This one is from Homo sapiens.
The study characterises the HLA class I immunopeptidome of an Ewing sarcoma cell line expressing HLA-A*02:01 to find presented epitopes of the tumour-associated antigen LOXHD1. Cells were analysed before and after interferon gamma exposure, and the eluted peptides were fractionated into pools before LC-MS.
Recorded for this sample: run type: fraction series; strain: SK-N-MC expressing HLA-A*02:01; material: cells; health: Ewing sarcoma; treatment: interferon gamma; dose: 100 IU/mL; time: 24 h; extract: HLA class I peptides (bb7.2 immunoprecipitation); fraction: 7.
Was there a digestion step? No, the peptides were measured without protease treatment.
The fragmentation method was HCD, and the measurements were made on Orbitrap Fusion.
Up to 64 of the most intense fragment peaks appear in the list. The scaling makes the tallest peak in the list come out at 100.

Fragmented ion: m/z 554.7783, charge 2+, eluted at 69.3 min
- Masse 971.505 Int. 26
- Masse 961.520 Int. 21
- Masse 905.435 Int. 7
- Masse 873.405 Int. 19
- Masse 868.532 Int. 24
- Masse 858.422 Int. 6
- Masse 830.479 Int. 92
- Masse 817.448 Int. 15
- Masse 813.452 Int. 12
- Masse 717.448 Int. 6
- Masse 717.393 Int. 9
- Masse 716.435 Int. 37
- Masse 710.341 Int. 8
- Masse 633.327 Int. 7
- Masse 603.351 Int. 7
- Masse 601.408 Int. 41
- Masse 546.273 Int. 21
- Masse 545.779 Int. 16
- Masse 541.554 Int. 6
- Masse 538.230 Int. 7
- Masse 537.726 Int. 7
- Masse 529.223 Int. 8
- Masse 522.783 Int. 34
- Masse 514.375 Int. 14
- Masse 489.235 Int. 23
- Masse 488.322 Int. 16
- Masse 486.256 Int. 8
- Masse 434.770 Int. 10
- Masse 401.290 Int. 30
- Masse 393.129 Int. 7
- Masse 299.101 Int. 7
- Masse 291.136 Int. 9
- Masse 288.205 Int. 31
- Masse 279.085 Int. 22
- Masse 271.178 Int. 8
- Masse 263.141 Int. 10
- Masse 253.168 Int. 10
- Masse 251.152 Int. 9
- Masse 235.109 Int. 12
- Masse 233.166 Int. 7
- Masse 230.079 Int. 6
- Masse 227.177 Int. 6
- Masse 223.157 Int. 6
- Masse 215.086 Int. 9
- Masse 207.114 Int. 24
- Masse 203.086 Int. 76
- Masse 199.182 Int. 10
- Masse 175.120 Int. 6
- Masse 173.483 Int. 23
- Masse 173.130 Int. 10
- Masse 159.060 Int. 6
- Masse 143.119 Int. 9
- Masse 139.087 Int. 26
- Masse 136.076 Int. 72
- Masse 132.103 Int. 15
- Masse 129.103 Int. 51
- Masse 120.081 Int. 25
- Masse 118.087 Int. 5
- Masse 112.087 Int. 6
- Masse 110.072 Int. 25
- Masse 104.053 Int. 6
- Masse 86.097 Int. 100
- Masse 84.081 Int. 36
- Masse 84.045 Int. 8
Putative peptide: M(+15.99)MNDSILRL [0.95]
PTMs: oxidation on M1
Elemental formula: C45H81N13O15S2
Matched intensity: 46%
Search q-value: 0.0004
Species: Homo sapiens
Neutral mass: 1107.542 Da
Stretches of unproven order: none
Ion assignments: 132.103 = y1 +L, 288.205 = y2 +R, 401.290 = y3 +L, 514.375 = y4 +I, 601.408 = y5 +S, 716.435 = y6 +D, 830.479 = y7 +N, 961.520 = y8 +M, 279.085 = b2 +M(+15.99)M, 393.129 = b3 +N, 489.235 = b8++, 271.178 = y2-NH3, 813.452 = y7-NH3, 215.086 = b2-CH4SO, 522.783 = precursor-CH4SO++, 545.779 = precursor-H2O++, 546.273 = precursor-NH3++, 199.182 = internal IL-CO, 227.177 = internal IL, 230.079 = internal ND, 86.097 = imm L/I, 104.053 = imm M, 112.087 = imm R-NH3